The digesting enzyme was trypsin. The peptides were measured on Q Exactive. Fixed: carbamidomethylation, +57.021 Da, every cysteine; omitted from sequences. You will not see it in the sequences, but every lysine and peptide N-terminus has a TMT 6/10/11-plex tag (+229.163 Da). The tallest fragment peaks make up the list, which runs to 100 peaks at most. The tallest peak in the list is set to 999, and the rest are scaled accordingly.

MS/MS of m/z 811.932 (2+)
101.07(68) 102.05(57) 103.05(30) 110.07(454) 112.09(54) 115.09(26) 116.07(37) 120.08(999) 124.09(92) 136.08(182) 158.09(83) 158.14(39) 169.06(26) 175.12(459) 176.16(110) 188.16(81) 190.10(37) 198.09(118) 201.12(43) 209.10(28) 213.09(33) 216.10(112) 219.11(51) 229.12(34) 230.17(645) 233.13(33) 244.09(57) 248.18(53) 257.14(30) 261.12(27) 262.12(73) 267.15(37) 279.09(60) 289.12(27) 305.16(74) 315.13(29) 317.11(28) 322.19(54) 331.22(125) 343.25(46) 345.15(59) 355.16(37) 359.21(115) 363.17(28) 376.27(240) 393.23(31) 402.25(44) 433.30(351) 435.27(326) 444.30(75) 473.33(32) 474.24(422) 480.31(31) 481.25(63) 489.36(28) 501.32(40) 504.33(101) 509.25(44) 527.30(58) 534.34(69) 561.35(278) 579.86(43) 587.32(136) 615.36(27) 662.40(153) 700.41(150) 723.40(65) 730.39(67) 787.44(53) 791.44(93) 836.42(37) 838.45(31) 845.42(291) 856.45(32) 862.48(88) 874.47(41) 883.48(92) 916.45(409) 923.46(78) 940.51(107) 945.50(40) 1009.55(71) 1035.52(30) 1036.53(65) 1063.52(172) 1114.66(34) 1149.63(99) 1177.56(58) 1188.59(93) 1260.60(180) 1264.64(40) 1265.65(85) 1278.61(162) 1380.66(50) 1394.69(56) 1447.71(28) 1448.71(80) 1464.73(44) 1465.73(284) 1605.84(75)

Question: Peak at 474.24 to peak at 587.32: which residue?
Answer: With a residue mass of 113.08, leucine or isoleucine (L/I) matches the gap of 113.08.

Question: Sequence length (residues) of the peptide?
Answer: Length: 12 residues.

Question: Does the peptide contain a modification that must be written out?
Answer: Yes (deamidation on Q1).

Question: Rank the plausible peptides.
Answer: Q[+0.9840]DILSSAQDLFR - near certain

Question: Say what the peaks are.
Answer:
* 175.12 = y1
* 322.19 = y2
* 435.27 = y3
* 836.42 = y7
* 923.46 = y8
* 1036.53 = y9
* 1149.63 = y10
* 1264.64 = y11
* 359.21 = b1
* 474.24 = b2
* 587.32 = b3
* 700.41 = b4
* 787.44 = b5
* 874.47 = b6
* 945.50 = b7
* 1188.59 = b9
* 158.09 = y1-NH3
* 305.16 = y2-NH3
* 856.45 = b6-H2O
* 331.22 = a1
* 315.13 = internal AQD
* 101.07 = immonium Q
* 112.09 = immonium R-NH3
* 120.08 = immonium F
* 230.17 = intact tag

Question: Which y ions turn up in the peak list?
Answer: y1, y2, y3, y7, y8, y9, y10 and y11.

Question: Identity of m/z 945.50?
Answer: Ion: b7. m/z: 945.50. Corresponds to the first 7 residues (QDILSSA), charge 1+.

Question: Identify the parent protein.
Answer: VWFA domain-containing protein (NEMVEDRAFT_v1g207953, A7S7E3), residues 8646 to 8657.